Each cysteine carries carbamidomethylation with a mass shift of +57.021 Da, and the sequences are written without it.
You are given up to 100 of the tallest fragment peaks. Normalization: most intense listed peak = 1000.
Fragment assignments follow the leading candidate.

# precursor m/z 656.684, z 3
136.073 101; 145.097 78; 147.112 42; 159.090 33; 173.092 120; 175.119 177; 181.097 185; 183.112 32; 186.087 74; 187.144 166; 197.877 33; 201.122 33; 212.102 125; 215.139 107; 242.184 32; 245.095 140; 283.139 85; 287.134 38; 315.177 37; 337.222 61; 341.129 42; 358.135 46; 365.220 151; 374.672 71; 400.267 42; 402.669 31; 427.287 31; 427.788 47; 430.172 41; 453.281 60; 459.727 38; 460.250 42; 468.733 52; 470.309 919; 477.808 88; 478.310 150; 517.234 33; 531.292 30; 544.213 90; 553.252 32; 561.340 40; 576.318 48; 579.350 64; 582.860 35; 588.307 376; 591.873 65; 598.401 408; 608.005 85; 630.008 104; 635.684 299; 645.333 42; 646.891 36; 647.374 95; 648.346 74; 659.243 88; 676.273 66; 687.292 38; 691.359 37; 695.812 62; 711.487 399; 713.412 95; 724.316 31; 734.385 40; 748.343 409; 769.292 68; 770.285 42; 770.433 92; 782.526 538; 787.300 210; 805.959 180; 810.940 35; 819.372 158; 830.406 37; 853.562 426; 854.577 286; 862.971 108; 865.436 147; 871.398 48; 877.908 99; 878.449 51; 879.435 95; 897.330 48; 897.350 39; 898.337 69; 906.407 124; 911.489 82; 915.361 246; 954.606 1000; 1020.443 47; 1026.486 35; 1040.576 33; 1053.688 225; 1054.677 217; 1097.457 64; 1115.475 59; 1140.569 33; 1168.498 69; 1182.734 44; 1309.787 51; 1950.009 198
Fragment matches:
y9: 954.61
y4: 470.31
y7: 782.53
y8: 853.56
y5: 598.40
y6: 711.49
b8: 915.36
y10: 1053.69
b7: 787.30
b2-CH4SO: 181.10
y1: 175.12
b2: 245.10
internal PN: 212.10
internal TA: 173.09
b5: 544.21
y9^2: 477.81
b6: 659.24
internal PNA: 283.14
internal TA-CO: 145.10
internal NA: 186.09
b8-NH3: 898.34
b11-H2O: 1168.50
b7-H2O: 769.29
b10-H2O: 1097.46
y4-NH3: 453.28
b10: 1115.48
y12: 1309.79
internal NDQ: 358.14
b7-NH3: 770.29
b3-H2O: 341.13
b4: 430.17
b8-H2O: 897.35
y12-NH3^2: 646.89
y11-NH3^2: 582.86
internal VT: 201.12
internal VT-H2O: 183.11
internal LK: 242.18
y8^2: 427.29
Putative peptide: M[+15.9949]PNANDQQVTAALKPVVR 99%
PTMs: oxidation on M1; Molecular formula: C83H142N26O27S; Intensity explained: 54%; Backbone bonds with an ion: 13 of 17; Source protein: Piwi domain-containing protein (SMACR_08605, A0A8S8ZP79); Protein positions: 263-280; Species: Sordaria macrospora; Order not shown by the fragments: M1-P2, N3-A4, P15-V17

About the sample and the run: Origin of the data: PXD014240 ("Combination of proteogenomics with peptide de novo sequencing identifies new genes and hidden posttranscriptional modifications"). Sample organism: Sordaria macrospora. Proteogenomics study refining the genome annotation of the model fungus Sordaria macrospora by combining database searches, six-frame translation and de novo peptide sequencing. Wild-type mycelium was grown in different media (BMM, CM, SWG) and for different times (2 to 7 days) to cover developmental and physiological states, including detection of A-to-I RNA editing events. Cleavage enzyme: trypsin.